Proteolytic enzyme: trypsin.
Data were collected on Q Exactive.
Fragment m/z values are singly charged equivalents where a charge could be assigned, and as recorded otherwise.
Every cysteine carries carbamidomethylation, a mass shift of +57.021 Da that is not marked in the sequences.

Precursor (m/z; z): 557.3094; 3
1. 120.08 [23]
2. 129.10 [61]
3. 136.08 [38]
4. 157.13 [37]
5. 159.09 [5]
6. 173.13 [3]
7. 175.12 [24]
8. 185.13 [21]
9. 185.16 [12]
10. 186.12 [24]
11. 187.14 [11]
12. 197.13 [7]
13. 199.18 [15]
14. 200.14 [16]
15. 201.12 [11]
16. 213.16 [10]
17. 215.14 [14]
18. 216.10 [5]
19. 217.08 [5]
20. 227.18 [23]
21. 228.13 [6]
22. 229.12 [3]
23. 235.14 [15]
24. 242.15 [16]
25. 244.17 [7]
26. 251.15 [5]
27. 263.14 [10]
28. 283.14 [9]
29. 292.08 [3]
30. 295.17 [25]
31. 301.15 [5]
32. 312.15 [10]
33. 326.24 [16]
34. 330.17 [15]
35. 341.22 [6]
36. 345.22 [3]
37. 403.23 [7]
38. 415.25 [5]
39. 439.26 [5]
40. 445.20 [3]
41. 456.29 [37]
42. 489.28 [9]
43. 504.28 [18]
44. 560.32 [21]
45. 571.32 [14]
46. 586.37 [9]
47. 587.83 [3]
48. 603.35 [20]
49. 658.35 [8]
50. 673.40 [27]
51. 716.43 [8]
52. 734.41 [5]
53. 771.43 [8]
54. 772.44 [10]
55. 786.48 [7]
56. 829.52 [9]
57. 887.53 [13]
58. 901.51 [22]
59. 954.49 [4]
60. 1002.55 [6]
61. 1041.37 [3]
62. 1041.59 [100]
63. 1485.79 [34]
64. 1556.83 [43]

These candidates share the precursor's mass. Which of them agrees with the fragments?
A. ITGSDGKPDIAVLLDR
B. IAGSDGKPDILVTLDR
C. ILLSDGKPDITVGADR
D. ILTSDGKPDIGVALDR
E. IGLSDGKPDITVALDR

Answer: B (IAGSDGKPDILVTLDR).

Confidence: 0.99
Explained peaks:
* 175.12 = y1
* 403.23 = y3
* 504.28 = y4
* 603.35 = y5
* 716.43 = y6
* 829.52 = y7
* 1041.59 = y9
* 1485.79 = y14
* 1556.83 = y15
* 185.13 = b2
* 242.15 = b3
* 954.49 = b10
* 157.13 = a2
* 216.10 = AGS internal
* 301.15 = DGK internal
* 312.15 = TLD-H2O internal
* 326.24 = ILV internal
* 330.17 = TLD internal
* 439.26 = PDIL internal